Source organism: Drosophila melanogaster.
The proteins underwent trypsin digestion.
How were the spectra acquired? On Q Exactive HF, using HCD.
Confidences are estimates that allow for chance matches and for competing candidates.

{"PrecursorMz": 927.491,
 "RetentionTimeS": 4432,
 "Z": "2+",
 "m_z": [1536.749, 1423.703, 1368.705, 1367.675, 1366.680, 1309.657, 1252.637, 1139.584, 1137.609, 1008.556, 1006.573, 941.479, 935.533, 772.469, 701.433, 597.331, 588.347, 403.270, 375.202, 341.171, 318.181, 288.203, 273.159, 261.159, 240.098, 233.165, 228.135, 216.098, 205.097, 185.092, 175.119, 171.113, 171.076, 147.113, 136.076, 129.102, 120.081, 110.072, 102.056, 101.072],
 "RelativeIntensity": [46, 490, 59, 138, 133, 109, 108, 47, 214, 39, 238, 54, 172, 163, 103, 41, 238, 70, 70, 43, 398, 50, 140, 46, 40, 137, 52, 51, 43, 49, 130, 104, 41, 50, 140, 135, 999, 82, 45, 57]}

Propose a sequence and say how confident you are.
IGFIGGGN[+0.9840]MAYAIGSGLVR
Confidence: near certain
Not ruled out: none close

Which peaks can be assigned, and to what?
y1 +R = 175.119; y6 = 588.347; y7 +I = 701.433; y8 +A = 772.469; y9 +Y = 935.533; y10 +A = 1006.573; y11 +M = 1137.609; y12 +N[+0.9840] = 1252.637; y13 +G = 1309.657; y14 +G = 1366.680; y15 +G = 1423.703; b2 +IG = 171.113; b3 +F = 318.181; internal-GF = 205.097; internal-IGG = 228.135; internal-FI-CO = 233.165; internal-FI = 261.159; internal-GFIG = 375.202; imm. F = 120.081; imm. Y = 136.076; y14 13C = 1367.675

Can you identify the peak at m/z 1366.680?
m/z 1366.680 corresponds to y14, i.e. the last 14 residues (GGNMAYAIGSGLVR), charge 1+.

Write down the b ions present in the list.
b2 and b3.